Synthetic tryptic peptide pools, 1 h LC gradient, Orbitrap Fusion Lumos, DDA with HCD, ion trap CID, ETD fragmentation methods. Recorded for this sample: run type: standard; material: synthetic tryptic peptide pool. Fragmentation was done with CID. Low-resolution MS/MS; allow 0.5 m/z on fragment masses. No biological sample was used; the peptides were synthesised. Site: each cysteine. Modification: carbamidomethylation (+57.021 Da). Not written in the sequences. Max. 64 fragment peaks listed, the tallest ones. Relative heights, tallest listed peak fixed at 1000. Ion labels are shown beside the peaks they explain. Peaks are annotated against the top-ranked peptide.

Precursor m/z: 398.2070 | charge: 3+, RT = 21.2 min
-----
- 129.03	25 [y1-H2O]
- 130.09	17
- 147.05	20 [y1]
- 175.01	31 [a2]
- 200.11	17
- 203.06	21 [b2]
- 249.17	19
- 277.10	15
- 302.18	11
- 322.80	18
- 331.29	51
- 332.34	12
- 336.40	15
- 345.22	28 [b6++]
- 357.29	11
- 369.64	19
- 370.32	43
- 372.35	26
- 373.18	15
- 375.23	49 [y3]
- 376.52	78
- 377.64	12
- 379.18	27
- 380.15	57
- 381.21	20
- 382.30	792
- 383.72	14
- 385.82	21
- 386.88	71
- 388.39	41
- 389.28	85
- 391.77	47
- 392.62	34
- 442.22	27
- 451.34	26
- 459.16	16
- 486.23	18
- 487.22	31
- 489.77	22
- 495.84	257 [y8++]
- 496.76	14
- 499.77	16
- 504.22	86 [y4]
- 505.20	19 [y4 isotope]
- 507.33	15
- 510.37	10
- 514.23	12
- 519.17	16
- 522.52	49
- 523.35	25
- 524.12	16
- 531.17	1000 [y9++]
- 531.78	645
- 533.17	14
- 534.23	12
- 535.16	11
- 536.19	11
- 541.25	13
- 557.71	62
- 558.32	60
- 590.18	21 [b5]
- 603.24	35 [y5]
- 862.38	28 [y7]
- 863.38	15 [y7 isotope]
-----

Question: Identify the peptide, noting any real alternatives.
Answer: MAKMQVEVEK
ID confidence: firm, 99%